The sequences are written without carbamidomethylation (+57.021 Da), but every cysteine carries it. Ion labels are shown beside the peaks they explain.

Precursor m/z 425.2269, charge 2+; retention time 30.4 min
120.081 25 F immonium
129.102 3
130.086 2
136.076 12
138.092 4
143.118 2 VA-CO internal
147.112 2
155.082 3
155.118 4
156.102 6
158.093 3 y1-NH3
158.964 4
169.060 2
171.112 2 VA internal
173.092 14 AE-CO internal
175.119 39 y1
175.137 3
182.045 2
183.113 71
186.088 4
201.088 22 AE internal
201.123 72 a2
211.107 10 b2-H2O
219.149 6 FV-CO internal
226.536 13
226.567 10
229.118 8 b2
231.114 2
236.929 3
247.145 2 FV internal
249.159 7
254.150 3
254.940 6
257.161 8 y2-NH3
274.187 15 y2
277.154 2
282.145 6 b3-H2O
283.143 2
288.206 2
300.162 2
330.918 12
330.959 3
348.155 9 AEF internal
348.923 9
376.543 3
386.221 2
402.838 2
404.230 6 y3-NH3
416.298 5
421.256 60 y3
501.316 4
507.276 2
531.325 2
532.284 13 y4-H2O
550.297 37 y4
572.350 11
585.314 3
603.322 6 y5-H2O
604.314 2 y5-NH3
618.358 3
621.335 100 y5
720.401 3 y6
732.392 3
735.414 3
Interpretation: EVAEFVR (prob. 99%)
Molecular formula: C38H60N10O12
Theoretical neutral mass: 848.4392 Da
Precursor error: +0.0 ppm
Share of listed intensity explained: 66%
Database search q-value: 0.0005
Protein: Pyruvate decarboxylase (FOMPIDRAFT_1025354, S8DTF3)
Position in protein: 250-256
Precursor neutral mass: 848.439 Da

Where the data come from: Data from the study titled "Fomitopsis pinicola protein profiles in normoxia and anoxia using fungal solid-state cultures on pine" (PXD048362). Sample organism: Fomitopsis pinicola. The digestion used trypsin. The data come from Orbitrap Exploris 480.